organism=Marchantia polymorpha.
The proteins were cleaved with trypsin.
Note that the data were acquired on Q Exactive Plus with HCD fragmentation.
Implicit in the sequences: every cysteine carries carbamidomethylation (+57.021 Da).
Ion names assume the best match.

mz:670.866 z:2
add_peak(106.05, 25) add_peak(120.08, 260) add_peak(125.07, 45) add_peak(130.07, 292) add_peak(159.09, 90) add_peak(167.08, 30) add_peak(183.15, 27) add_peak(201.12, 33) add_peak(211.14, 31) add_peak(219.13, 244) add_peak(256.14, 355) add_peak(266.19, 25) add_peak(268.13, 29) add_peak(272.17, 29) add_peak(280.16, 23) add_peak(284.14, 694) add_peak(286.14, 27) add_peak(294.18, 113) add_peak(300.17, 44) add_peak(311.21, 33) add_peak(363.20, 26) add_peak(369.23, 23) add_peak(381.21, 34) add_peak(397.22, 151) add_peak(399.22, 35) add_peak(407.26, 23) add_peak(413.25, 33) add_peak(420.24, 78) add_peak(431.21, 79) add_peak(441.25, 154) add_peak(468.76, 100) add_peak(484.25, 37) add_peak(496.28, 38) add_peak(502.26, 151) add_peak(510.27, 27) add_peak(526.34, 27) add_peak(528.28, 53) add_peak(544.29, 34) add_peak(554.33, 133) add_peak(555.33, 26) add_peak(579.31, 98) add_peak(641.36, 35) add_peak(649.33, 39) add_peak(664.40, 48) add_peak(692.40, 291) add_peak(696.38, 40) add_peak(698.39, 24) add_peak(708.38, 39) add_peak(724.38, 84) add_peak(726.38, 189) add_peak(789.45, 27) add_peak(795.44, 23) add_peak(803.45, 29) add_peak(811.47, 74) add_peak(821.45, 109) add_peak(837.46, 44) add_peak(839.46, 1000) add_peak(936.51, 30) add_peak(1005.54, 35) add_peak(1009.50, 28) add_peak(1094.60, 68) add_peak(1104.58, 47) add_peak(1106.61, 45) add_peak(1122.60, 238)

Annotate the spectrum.
y1 106.05
immonium F 120.08
immonium W 159.09
a2 183.15
y2-H2O 201.12
b2 211.14
y2 219.13
int(PW-CO) 256.14
int(PTS-H2O) 268.13
int(WL-CO) 272.17
int(PW) 284.14
int(PTS) 286.14
b3-H2O 294.18
int(WL) 300.17
b4-H2O 381.21
int(PWL) 397.22
b4 399.22
int(FPW) 431.21
int(PPVF) 441.25
y4-H2O 484.25
b5 496.28
y4 502.26
int(FPWL) 544.29
int(PTSPPV) 579.31
y5 649.33
a7 664.40
b7 692.40
int(PPVFPW) 724.38
a8 811.47
b8-H2O 821.45
b8 839.46
b9 936.51
a10 1094.60
b10-H2O 1104.58
b10 1122.60

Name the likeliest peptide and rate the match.
IPTSPPVFPWLS
Certainty: high, 99%
Not ruled out: nothing close